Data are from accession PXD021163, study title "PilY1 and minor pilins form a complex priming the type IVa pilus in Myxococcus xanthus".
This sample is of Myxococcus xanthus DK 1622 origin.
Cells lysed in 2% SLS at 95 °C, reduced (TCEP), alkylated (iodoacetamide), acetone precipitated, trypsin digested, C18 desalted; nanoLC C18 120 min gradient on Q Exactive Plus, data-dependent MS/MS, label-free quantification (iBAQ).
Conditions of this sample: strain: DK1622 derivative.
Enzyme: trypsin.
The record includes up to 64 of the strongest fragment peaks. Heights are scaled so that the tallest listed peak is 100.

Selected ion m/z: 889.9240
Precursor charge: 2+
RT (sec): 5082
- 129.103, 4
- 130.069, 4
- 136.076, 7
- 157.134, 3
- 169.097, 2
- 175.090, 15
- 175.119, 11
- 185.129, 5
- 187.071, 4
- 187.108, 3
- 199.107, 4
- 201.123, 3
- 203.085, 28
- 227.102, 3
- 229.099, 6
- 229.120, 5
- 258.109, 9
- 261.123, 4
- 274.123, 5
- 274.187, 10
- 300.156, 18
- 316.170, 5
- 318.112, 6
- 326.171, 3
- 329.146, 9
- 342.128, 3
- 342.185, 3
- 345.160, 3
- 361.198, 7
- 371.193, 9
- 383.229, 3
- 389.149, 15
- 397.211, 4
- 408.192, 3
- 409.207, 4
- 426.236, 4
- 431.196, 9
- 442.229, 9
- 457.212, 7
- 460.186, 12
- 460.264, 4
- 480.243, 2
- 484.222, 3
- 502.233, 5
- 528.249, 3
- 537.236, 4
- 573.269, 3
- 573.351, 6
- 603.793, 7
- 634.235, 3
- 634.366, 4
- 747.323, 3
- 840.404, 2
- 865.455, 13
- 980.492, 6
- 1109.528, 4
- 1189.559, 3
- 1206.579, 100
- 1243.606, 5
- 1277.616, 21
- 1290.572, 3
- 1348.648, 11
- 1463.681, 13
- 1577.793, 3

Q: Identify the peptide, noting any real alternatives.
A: MALDAAPEDYELVWR
Confidence: confident, 99%
Could also be: none

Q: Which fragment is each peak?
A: 136.076 (immonium Y), 157.134 (internal-AL-CO), 169.097 (internal-AP), 175.090 (a_2), 175.119 (y_1), 185.129 (internal-AL), 187.071 (internal-DA), 199.107 (internal-PE-CO), 201.123 (internal-LD-CO), 203.085 (b_2), 227.102 (internal-PE), 229.120 (internal-LD), 258.109 (internal-DAA), 300.156 (internal-ALD), 316.170 (b_3), 342.128 (internal-PED), 361.198 (y_2), 371.193 (internal-ALDA), 431.196 (b_4), 460.264 (y_3), 484.222 (b_5-H2O), 502.233 (b_5), 573.269 (b_6), 573.351 (y_4), 603.793 (y_9²⁺), 634.235 (internal-PEDYE), 747.323 (internal-PEDYEL), 865.455 (y_6), 980.492 (y_7), 1109.528 (y_8), 1189.559 (y_9-NH3), 1206.579 (y_9), 1277.616 (y_10), 1348.648 (y_11), 1463.681 (y_12)

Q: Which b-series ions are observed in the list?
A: b2, b3, b4, b5 and b6.